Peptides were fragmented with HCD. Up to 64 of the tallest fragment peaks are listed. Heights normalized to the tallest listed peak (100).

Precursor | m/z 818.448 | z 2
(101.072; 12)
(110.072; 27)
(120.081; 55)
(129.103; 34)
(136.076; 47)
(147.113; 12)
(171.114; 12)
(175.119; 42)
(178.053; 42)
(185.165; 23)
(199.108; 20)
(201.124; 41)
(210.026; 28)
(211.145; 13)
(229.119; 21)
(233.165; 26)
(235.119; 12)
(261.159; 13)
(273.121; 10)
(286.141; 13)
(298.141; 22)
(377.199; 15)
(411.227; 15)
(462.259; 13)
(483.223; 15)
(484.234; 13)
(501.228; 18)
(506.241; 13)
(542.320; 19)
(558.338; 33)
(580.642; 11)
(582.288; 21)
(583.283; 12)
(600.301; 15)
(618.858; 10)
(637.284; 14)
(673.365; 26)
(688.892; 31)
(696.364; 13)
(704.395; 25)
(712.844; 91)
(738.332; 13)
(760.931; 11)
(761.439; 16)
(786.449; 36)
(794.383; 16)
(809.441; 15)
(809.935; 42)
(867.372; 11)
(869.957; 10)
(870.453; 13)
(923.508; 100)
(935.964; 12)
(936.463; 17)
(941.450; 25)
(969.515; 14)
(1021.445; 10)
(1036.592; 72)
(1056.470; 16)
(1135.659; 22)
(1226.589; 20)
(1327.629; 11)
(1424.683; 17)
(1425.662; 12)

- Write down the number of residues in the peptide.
  It contains 15 residues.

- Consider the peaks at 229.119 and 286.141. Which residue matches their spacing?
  Gap: 57.022 | Match: glycine (G) | Residue mass: 57.021

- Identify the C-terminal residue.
  R (arginine).

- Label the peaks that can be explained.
  175.119 → y1+
558.338 → y5+
673.365 → y6+
786.449 → y7+
923.508 → y8+
462.259 → y8++
1036.592 → y9+
1135.659 → y10+
618.858 → y11++
704.395 → y13++
760.931 → y14++
229.119 → b2+
286.141 → b3+
501.228 → b5+
600.301 → b6+
483.223 → b5-H2O+
582.288 → b6-H2O+
696.364 → b7-NH3+
201.124 → a2+
809.441 → precursor-H2O++
809.935 → precursor-NH3++
171.114 → internal-LG
273.121 → internal-GNT
101.072 → immonium Q
110.072 → immonium H
761.439 → y14++ isotope

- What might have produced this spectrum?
  DLGNTVIHLDQALAR
Posterior probability: 99%

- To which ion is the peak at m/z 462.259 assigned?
  The signal at m/z 462.259 corresponds to y8++, namely the last 8 residues (HLDQALAR), charge 2+.